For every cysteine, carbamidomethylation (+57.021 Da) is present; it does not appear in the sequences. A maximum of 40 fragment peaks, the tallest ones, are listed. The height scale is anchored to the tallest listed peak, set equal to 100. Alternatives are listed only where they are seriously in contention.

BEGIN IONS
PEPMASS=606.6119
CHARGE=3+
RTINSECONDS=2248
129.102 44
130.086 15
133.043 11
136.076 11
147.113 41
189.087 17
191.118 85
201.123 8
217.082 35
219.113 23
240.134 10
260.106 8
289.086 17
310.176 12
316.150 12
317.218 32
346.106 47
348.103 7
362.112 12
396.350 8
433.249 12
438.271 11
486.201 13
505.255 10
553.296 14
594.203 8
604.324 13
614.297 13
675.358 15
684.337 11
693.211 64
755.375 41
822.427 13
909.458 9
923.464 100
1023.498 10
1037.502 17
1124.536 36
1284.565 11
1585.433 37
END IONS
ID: AFSEVCSNPAAMDKYK
Confidence: firm
Not ruled out: -
PTMs: only the fixed ones
Molecular formula: C78H120N20O26S2
Calculated mass: 1816.8124 Da
Error: +0.8 ppm
Explained intensity: 66%
Backbone bonds with an ion: 11 of 15
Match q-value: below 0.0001
Residues whose order the peaks leave open: A1-F2, S3-V5, P9-A10
Fragment matches:
  129.10 y(1)-H2O+
  130.09 y(1)-NH3+
  133.04 C(cam) immonium
  136.08 Y immonium
  147.11 y(1)+
  189.09 SE-CO internal
  191.12 a(2)+
  217.08 SE internal
  219.11 b(2)+
  240.13 PAA internal
  260.11 VC internal
  310.18 y(2)+
  316.15 SEV internal
  362.11 CSN internal
  438.27 y(3)+
  486.20 PAAMD internal
  553.30 y(4)+
  614.30 PAAMDK internal
  684.34 y(5)+
  755.38 y(6)+
  923.46 y(8)+
  1037.50 y(9)+
  1124.54 y(10)+
  1284.57 y(11)+

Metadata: The sample was taken from Schistosoma mansoni. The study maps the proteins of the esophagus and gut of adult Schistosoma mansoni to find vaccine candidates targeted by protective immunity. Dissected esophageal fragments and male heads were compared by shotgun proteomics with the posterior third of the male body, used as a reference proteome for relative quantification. Conditions of this sample: material: esophageal fragment; time: adult, 45 days after mouse infection. Proteolytic enzyme: trypsin.